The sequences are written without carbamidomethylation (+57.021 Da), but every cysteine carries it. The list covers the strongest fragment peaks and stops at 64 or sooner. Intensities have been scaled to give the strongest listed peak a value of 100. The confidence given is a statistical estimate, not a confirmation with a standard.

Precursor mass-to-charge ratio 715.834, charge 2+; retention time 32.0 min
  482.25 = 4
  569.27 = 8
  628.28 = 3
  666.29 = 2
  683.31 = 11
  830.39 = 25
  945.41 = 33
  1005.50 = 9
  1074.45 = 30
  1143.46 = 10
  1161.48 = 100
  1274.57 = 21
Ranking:
  GVISEDFNSYGSR | 0.99
Modified residues: none; Chemical formula: C61H91N17O23; Calculated monoisotopic mass: 1429.6474 Da; Cleavages seen: 7 of 12
Annotated peaks:
m/z 569.27: y5
m/z 666.29: y6-NH3
m/z 683.31: y6
m/z 830.39: y7
m/z 945.41: y8
m/z 1074.45: y9
m/z 1161.48: y10
m/z 1274.57: y11

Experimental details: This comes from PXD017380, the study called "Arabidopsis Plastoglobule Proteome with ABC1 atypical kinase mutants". Sample from Arabidopsis thaliana. Sample details: strain: Col-0; time: 2.5 weeks growth; medium: soil, 16 hour photoperiod. The proteins were cleaved with trypsin. Acquisition instrument: Q Exactive.